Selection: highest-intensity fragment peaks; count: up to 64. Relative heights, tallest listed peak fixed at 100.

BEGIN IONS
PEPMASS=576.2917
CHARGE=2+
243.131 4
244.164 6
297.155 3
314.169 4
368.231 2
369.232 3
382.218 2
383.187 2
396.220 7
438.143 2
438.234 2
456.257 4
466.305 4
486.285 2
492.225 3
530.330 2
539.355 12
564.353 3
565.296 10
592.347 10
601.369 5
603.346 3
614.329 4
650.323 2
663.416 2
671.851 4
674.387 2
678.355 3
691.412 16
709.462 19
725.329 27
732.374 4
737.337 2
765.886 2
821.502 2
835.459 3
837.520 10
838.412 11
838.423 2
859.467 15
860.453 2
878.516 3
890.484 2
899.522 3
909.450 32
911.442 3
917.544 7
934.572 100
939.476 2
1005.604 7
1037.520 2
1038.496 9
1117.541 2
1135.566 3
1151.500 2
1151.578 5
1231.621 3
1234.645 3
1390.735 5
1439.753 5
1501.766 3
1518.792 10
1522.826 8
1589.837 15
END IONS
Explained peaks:
243.131	b2
314.169	b3
492.225	int(ALC(+57.02)F)
565.296	y5
725.329	y6
838.412	y7
909.450	y8
1038.496	y9
1151.578	precursor
ID: LEALC(+57.02)FDGVK
Assignment confidence: 0.99
Close rivals: none
Molecular formula: C51H82N12O16S
Calculated monoisotopic mass: 1150.5692 Da
Precursor error: -0.3 ppm
Backbone bonds with an ion: 5 of 9
Protein match: Eukaryotic translation initiation factor 1A, Y-chromosomal (EIF1AY, O14602)
Location: 47-56
Species: Homo sapiens

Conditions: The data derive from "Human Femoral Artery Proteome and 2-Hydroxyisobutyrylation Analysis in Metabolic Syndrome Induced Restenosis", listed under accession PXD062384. Sample origin: Homo sapiens. Proteolysis was carried out with trypsin. Data were collected on timsTOF Pro. Fragment m/z values are singly charged equivalents where a charge could be assigned, and as recorded otherwise.